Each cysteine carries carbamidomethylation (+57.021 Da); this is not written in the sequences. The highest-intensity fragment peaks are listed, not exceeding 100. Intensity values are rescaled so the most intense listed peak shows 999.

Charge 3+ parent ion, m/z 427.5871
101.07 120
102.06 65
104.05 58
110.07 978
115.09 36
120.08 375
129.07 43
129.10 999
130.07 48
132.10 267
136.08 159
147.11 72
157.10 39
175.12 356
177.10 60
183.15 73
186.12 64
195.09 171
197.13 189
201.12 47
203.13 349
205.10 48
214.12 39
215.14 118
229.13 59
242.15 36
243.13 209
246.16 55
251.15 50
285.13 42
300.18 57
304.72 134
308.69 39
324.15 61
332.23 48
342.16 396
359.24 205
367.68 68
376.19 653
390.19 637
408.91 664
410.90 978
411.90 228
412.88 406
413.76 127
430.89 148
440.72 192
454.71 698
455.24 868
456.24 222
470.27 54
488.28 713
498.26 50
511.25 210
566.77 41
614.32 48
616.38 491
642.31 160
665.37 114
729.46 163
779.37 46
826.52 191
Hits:
1. HGFLPLKEIAR 0.99
Theoretical neutral mass: 1279.7401 Da
Bond coverage: 9 of 10
Measured neutral mass: 1279.739 Da
Order not shown by the fragments: H1-G2
Peak assignments: imm(H) at 110.07; b4 at 455.24; y4 at 488.28; y5 at 616.38; b3 at 342.16; imm(F) at 120.08; y1 at 175.12; y3 at 359.24; y7 at 826.52; b2 at 195.09; y6 at 729.46; y7 2+ at 413.76; b6 at 665.37; imm(E) at 102.06; b3-H2O at 324.15; y2-NH3 at 229.13; y5-NH3 2+ at 300.18; y2 at 246.16; y4-H2O at 470.27; y5 2+ at 308.69

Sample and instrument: The protease here was trypsin. Recorded with HCD fragmentation (instrument: Q Exactive).